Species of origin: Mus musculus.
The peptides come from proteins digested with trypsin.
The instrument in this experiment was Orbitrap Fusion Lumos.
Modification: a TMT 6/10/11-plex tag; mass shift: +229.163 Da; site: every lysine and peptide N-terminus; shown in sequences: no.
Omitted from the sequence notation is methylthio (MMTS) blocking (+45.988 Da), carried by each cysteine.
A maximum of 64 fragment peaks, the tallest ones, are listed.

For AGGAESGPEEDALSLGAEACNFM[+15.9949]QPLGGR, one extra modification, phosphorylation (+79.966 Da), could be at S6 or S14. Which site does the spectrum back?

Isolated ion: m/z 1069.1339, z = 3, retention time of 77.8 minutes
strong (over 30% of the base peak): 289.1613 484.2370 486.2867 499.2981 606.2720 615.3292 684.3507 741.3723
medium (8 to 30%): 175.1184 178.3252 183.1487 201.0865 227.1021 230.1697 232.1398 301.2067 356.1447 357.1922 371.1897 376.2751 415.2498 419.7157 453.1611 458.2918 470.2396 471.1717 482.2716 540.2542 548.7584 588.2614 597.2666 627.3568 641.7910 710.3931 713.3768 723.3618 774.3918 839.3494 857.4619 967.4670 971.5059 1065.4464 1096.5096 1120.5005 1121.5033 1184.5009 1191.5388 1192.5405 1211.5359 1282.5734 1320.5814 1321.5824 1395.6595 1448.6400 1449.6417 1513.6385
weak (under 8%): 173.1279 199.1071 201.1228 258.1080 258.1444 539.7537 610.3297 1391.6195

When tested against b7 at 839.3494 and b9 at 1065.4464, the placement at S6 holds and the placement at S14 does not. Assigned site S6: AGGAES[+79.9663]GPEEDALSLGAEACNFM[+15.9949]QPLGGR.

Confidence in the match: almost certain, 99%
Annotated peaks: 175.1184 y1, 232.1398 y2, 289.1613 y3, 499.2981 y5, 627.3568 y6, 774.3918 y7, 1184.5009 y10, 301.2067 b1, 415.2498 b3, 486.2867 b4, 615.3292 b5, 839.3494 b7, 1065.4464 b9, 482.2716 y5-NH3, 610.3297 y6-NH3, 710.3931 y7-CH4SO, 857.4619 y8-CH4SO, 971.5059 y9-CH4SO, 1120.5005 y10-CH4SO, 1191.5388 y11-CH4SO, 1320.5814 y12-CH4SO, 1391.6195 y13-CH4SO, 1448.6400 y14-CH4SO, 684.3507 b6-H3PO4, 741.3723 b7-H3PO4, 967.4670 b9-H3PO4, 1096.5096 b10-H3PO4, 1211.5359 b11-H3PO4, 1282.5734 b12-H3PO4, 1395.6595 b13-H3PO4, 458.2918 a4, 173.1279 int. LS-CO, 199.1071 int. PE-CO, 201.0865 int. AE, 201.1228 int. LS, 227.1021 int. PE, 258.1080 int. GAE, 258.1444 int. SLG, 356.1447 int. PEE, 371.1897 int. LGAE, 471.1717 int. PEED, 230.1697 tag ion, 1121.5033 y10-CH4SO iso1, 1192.5405 y11-CH4SO iso1, 1321.5824 y12-CH4SO iso1, 1449.6417 y14-CH4SO iso1